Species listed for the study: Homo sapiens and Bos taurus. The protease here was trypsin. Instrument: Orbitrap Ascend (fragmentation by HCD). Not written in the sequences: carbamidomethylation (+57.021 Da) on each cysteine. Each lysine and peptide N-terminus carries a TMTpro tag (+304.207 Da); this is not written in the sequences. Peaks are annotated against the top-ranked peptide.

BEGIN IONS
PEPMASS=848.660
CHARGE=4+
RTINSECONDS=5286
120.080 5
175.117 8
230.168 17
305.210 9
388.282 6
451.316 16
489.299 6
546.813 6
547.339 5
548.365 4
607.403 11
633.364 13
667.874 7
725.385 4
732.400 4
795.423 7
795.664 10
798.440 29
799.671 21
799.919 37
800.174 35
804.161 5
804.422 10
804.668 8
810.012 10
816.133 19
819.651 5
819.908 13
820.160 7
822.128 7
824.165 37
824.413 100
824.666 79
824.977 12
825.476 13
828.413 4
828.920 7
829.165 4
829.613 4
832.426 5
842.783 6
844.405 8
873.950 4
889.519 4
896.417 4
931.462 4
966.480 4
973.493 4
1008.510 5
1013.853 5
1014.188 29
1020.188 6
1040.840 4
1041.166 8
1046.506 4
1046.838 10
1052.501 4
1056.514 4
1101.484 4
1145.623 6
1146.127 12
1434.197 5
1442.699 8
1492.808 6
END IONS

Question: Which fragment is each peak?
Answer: 451.316 (y(1) +K), 607.403 (y(3) +GV), 489.299 (y(6)^2 +RVD), 546.813 (y(7)^2 +D), 667.874 (y(9)^2 +LE), 732.400 (y(10)^2 +E), 810.012 (y(18)^3), 547.339 (b(4)^2), 633.364 (b(6)^2 +GD), 824.413 (y(12)-98^2), 873.950 (y(13)-98^2), 931.462 (y(14)-98^2), 725.385 (b(8)-98^2), 832.426 (b(10)-98^2), 824.165 (precursor-98^4), 844.405 (precursor-17^4), 305.210 (cleaved tag)

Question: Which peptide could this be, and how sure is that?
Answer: NKLEGDS[Phospho]DVDS[Phospho]ELEDRVDGVK, secure, 99%

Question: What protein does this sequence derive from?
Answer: Unconventional myosin-XVIIIa (MYO18A, Q92614, Homo sapiens), residues 1964 to 1984.

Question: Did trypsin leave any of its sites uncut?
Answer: Uncut after K2 and R16; total 2.

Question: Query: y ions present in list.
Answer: y1, y3, y6, y7, y9, y10 and y18.

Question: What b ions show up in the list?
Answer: b4 and b6.